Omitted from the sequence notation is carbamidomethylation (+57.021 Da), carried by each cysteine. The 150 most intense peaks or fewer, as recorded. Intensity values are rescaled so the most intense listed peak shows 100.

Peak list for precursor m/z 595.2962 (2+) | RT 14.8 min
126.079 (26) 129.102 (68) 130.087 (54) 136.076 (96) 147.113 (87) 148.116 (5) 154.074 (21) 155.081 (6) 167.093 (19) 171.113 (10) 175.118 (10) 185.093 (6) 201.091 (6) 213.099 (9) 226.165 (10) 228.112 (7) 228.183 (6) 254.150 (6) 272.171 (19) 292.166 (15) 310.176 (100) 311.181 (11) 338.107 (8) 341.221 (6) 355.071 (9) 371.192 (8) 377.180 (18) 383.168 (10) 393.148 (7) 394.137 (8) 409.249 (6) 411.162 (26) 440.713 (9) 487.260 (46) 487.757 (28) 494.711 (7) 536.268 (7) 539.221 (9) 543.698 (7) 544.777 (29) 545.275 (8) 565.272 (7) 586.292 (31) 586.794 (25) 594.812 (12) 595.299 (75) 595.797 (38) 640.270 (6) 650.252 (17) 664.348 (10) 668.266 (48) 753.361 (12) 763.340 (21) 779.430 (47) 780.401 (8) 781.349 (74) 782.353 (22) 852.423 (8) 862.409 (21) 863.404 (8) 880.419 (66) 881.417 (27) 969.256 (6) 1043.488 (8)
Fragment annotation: nothing assigned
Matches: no reliable match

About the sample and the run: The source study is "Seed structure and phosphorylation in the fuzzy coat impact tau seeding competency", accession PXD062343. The material is from Homo sapiens. Sample details: treatment: SAPK4 (MAPK13) kinase. The protease here was trypsin. The spectra come from Orbitrap Exploris 480, and fragmentation was by HCD.